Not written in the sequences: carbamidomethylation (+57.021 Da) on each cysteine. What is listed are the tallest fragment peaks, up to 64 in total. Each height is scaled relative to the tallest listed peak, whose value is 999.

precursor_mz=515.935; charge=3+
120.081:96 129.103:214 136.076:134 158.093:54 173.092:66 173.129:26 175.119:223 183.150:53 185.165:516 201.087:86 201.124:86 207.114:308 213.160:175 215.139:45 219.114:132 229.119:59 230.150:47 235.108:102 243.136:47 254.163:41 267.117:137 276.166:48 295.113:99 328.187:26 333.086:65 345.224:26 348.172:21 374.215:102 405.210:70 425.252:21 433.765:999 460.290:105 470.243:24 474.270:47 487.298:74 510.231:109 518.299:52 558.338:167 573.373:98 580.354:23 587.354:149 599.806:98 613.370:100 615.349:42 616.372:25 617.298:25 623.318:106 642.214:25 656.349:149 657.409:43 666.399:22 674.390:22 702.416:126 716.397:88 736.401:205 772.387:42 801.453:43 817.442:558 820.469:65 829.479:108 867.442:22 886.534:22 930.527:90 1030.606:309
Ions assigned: 433.765 [y7^2+]; 207.114 [a2]; 175.119 [y1]; 656.349 [y11^2+]; 235.108 [b2]; 613.370 [y5]; 599.806 [y10^2+]; 120.081 [imm F]; 333.086 [internal CGD]; 158.093 [y1-NH3]; 425.252 [y7-NH3^2+]
Peptide: SFLCGDPRPELVR
How sure: very likely, 90%
PTMs: only the fixed ones; Calculated monoisotopic mass: 1544.7769 Da; Bonds covered: 5 of 12; Organism: Mus musculus
Likely interfering peptide: VLDELTLAR/2 at m/z 515.30, with 213.160 [b2]; 328.187 [b3]; 460.290 [y4]; 573.373 [y5]; 702.416 [y6]; 817.442 [y7]; 930.527 [y8]

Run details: Sample species: Mus musculus. Sample conditions: strain: RENCA; tumor type: renal cancer; extract: membrane-enriched fraction. Protease used: trypsin. MS instrument: Q Exactive | fragmentation: HCD.